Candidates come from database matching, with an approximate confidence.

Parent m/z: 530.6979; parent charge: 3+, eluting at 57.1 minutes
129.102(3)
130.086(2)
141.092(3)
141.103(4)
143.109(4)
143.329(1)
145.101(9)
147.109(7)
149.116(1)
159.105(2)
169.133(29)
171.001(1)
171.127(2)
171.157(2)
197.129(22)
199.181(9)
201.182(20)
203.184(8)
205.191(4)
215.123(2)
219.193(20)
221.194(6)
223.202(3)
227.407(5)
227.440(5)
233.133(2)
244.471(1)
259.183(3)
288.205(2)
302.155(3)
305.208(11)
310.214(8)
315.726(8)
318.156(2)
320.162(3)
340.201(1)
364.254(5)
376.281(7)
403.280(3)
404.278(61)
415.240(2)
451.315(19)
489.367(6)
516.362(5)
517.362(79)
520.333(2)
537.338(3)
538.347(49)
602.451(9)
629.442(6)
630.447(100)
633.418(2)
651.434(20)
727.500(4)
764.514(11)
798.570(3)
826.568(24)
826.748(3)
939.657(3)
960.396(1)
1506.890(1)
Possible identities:
#1 [+304.2054]-VLLPVLLSK[+304.2054] | high, 99%
Mods: an iTRAQ 8-plex tag on the N-terminus and an iTRAQ 8-plex tag on K9; Mass error: -1.4 ppm; Cleavages seen: 8 of 8; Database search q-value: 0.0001; From protein: Syntaxin binding protein 3 (STXBP3, A0A452EAT9); Residues: 390-398; Organism: Capra hircus; Neutral mass: 1589.072 Da
Peak annotations:
451.315	y_1
538.347	y_2
651.434	y_3
764.514	y_4
404.278	b_1
517.362	b_2
630.447	b_3
727.500	b_4
826.568	b_5
939.657	b_6
520.333	y_2-H2O
633.418	y_3-H2O
376.281	a_1
489.367	a_2
602.451	a_3
798.570	a_5
169.133	int. PV-CO
197.129	int. PV
310.214	int. LPV
305.208	intact tag

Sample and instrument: The biological source of the sample is Capra hircus. The sample: strain: Anhui white goat; material: ovary; itraq mix: prepubertal and pubertal ovaries. Digest: trypsin. The measurements were made on Q Exactive HF.